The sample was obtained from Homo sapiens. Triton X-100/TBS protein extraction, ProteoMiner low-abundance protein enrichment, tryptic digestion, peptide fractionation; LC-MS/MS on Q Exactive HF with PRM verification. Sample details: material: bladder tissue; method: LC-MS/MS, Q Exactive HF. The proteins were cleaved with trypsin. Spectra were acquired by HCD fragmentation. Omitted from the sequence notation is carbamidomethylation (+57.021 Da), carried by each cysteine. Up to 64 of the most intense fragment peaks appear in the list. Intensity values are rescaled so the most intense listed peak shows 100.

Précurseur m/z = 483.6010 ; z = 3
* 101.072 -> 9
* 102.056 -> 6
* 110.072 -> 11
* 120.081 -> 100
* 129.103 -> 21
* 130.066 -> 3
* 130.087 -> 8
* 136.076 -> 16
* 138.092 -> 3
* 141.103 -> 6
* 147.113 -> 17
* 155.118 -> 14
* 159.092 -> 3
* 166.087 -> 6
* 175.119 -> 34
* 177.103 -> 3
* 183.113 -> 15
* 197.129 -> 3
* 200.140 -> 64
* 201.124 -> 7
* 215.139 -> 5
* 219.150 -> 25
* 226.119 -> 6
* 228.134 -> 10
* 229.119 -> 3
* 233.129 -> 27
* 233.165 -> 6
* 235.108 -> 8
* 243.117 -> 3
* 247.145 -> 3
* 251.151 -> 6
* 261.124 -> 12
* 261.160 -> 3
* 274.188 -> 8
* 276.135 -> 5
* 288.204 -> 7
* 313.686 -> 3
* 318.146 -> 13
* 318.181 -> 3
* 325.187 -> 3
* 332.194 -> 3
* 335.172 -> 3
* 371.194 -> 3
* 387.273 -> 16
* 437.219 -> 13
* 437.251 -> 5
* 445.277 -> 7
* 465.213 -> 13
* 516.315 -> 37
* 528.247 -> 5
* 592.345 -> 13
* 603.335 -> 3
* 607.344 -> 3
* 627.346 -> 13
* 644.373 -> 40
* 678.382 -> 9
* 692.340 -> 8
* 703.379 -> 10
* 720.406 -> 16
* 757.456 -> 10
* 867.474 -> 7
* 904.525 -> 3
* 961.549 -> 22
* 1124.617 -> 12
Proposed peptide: NLPYGFIQELVR
Estimated probability: 99%
Mods: none | Elemental formula: C68H105N17O18 | Calculated mass: 1447.7823 Da | Error: -0.8 ppm | Cleavages seen: 10 of 11 | Source protein: Ubiquitin conjugation factor E4 B (UBE4B, O95155) | Precursor neutral mass: 1447.781 Da
Fragment ions:
| m/z | ion |
|---|---|
| 101.072 | immonium Q |
| 102.056 | immonium E |
| 120.081 | immonium F |
| 136.076 | immonium Y |
| 175.119 | y1 |
| 200.140 | a2 |
| 228.134 | b2 |
| 233.129 | internal-PY-CO |
| 233.165 | internal-FI-CO |
| 261.124 | internal-PY |
| 261.160 | internal-FI |
| 274.188 | y2 |
| 313.686 | y5-H2O++ |
| 318.146 | internal-PYG |
| 318.181 | internal-GFI |
| 325.187 | b3 |
| 371.194 | internal-IQE |
| 387.273 | y3 |
| 465.213 | internal-PYGF |
| 516.315 | y4 |
| 528.247 | b5-NH3 |
| 627.346 | y5-NH3 |
| 644.373 | y5 |
| 692.340 | b6 |
| 757.456 | y6 |
| 904.525 | y7 |
| 961.549 | y8 |
| 1124.617 | y9 |